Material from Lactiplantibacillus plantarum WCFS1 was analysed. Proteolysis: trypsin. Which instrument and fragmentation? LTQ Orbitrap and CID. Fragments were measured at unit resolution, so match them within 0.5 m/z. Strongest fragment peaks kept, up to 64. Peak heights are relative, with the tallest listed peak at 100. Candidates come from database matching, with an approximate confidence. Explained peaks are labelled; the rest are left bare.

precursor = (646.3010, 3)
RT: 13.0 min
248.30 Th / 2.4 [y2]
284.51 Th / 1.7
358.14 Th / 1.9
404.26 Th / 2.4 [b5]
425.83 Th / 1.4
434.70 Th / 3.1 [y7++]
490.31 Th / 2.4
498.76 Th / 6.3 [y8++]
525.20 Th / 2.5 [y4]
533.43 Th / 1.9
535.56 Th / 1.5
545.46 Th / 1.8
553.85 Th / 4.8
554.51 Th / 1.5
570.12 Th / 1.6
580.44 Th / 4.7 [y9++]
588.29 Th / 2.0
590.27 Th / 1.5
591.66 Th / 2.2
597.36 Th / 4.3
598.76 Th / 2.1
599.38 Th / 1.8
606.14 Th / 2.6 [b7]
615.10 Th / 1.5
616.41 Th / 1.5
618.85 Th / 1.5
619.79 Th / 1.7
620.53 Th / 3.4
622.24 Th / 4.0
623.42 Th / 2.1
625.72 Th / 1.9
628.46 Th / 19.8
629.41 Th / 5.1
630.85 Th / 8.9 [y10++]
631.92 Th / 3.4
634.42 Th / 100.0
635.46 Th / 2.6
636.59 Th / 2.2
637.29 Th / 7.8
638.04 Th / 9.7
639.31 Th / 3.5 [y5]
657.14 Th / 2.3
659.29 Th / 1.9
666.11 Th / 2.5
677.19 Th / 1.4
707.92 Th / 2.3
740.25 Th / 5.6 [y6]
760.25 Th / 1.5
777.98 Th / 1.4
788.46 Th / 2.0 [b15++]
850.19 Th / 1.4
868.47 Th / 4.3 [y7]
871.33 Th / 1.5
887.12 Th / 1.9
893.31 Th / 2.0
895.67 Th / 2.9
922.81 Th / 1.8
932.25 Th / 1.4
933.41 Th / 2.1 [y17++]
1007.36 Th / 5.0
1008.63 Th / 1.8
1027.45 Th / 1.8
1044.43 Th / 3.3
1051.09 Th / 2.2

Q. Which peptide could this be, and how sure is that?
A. AGTSSTTATYQQTNYNTK
P(correct): 0.99